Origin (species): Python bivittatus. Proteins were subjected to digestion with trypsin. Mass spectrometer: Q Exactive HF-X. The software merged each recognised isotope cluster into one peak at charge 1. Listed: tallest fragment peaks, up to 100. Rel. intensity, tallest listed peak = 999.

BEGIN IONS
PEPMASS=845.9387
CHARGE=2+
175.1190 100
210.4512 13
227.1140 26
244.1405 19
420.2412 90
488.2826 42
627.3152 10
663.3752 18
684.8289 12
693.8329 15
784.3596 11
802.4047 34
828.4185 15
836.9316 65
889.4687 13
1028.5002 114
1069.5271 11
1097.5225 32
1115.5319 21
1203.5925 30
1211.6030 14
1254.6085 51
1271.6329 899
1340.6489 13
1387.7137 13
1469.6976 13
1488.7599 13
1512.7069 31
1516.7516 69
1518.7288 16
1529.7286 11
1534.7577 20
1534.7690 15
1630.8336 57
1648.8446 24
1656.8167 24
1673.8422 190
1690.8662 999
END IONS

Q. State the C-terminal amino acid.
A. R = arginine.

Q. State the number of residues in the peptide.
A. Length: 12 residues.

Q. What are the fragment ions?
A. y1 +R (175.12); y4 +ALE (488.28); y7 +ANE (802.40); y9 +PE (1028.50); y11 +SR (1271.63); b1 +(tmtpro)-N(deam) (420.24); b3 +SR (663.38); b5 +PE (889.47); b8 +ANE (1203.59); b10 +AL (1387.71); b11 +E (1516.75); y11-NH3 (1254.61); y11-H2O(2+) (627.32); a11 (1488.76); parent-H2O(2+) (836.93); parent (1690.87); int SR (244.14)

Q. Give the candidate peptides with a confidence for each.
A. (tmtpro)-N(deam)SRPEANEALER
Chance of being right: 99%

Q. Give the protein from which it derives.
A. Chloride intracellular channel protein 4 (LOC103066877, A0A9F2WKT5), residues 80 to 91.

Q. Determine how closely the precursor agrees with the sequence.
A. +1.3 ppm, based on a calculated m/z of 845.9376.

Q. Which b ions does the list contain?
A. b1, b3, b5, b8, b10 and b11.

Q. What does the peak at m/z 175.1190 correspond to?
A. The peak at m/z 175.1190 is the ion y1, which here means the last residue (R), charge 1+.